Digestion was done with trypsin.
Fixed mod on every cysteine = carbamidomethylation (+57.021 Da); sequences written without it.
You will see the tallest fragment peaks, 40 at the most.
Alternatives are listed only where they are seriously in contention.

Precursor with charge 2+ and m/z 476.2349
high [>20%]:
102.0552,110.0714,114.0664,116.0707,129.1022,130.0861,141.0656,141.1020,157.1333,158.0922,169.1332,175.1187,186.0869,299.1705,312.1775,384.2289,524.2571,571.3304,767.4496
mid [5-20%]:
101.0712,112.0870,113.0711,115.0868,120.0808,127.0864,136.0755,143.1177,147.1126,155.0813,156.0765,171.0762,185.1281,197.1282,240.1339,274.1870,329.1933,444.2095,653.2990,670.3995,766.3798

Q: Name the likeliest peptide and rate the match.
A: NALEPDHR
Assignment confidence: 98%
Close rivals: none found

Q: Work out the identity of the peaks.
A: 312.1775 [y2] | 175.1187 [y1] | 110.0714 [immonium H] | 158.0922 [a2] | 186.0869 [b2] | 524.2571 [y4] | 157.1333 [int(AL-CO)] | 102.0552 [immonium E] | 299.1705 [b3] | 766.3798 [y6] | 112.0870 [immonium R-NH3] | 653.2990 [y5] | 185.1281 [int(AL)]

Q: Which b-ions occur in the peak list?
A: b2 and b3.